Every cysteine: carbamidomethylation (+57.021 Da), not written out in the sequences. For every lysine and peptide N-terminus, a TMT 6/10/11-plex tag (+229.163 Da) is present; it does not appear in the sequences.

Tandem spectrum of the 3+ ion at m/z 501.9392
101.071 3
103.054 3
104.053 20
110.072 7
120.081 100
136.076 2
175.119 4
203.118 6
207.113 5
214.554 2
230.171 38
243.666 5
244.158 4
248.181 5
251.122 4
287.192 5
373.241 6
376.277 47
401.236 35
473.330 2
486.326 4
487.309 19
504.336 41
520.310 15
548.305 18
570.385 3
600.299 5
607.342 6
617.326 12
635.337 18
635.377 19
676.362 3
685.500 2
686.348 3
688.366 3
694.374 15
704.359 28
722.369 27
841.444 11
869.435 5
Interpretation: GNFSSFMQK (0.99)
Molecular formula: C62[13C]8H108N14[15N]2O18S
Calculated mass: 1502.7957 Da
Precursor mass error: +0.0 ppm
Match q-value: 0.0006
Organism: Homo sapiens
Fragment ions: y1 = 376.277, y2 = 504.336, y3 = 635.377, b1 = 287.192, b2 = 401.236, b3 = 548.305, b4 = 635.337, b5 = 722.369, b6 = 869.435, y2-H2O = 486.326, y2-NH3 = 487.309, y2-NH3++ = 244.158, b4-H2O = 617.326, b5-H2O = 704.359, a2 = 373.241, a3 = 520.310, a4 = 607.342, a5 = 694.374, a6 = 841.444, Q immonium = 101.071, M immonium = 104.053, F immonium = 120.081, intact tag = 230.171

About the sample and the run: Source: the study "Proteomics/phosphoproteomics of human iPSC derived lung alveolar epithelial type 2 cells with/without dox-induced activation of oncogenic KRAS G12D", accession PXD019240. This sample is of Homo sapiens origin. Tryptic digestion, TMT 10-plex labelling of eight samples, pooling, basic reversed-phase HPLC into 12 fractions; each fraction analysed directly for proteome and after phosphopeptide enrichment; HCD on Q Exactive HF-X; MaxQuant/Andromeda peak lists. The sample: strain: iPSC line with NKX2-1 GFP and SFTPC tdTomato reporters; material: iPSC-derived alveolar epithelial type 2 cells; genotype: doxycycline-inducible KRAS G12D in AAVS1; extract: whole proteome; tmt mix: doxycycline vs vehicle. The protease here was trypsin. Measured on Q Exactive HF-X. Fragment peaks have been charge-reduced to 1+ wherever their charge could be determined.